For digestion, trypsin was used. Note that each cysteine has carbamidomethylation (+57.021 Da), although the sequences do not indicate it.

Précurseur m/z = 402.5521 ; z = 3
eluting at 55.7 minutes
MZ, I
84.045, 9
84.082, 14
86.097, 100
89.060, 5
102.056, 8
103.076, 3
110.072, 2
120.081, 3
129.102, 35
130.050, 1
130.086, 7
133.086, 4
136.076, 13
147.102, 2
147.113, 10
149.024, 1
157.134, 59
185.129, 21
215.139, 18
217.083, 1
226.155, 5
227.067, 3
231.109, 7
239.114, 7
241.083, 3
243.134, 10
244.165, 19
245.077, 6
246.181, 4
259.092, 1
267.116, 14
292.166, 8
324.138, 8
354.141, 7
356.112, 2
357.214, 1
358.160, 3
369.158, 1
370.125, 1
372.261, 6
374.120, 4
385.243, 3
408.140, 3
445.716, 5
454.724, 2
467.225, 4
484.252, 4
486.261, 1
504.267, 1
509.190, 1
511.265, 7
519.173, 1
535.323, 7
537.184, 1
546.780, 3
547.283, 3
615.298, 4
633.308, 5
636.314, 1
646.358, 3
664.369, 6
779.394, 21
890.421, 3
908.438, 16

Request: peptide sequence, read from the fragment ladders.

Precursor (3+) at m/z 402.5521: neutral mass 1204.634 Da.

y series from the C-terminal end, starting value H2O + H+ (19.018):
y1 147.113: +128.095 = K
y2 244.165: +97.052 = P
y3 372.261: +128.096 = K
y4 535.323: +163.062 = Y
y5 664.369: +129.046 = E
y6 779.394: +115.025 = D
y7 908.438: +129.044 = E
Going from the last y ion to the whole peptide (MH+): 297.20 = unidentified residues

These steps get as far as {297.20}EDEYKPK, leaving the gaps open.

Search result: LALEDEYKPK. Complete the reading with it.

LAL weighs 297.205, for the gap of 297.20.
Its calculated mass is 1204.634 Da, and the precursor gives 1204.634.

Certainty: 0.99
Peaks accounted for: immonium E-H2O (84.045), immonium K-NH3 (84.082), immonium L/I (86.097), immonium E (102.056), y1-H2O+ (129.102), y1-NH3+ (130.086), immonium Y (136.076), y1+ (147.113), a2+ (157.134), b2+ (185.129), internal-LE-CO (215.139), internal-ED-CO (217.083), y2-H2O+ (226.155), internal-ED-H2O (227.067), internal-LE (243.134), y2+ (244.165), internal-ED (245.077), internal-YK (292.166), internal-EDE-H2O (356.112), internal-LED (358.160), y3+ (372.261), internal-EDE (374.120), internal-DEY (408.140), y7-H2O++ (445.716), y7++ (454.724), y8++ (511.265), y4+ (535.323), internal-EDEY (537.184), y9++ (546.780), y9++ M+1 (547.283), y5-H2O+ (646.358), y5+ (664.369), y6+ (779.394), y7-H2O+ (890.421), y7+ (908.438)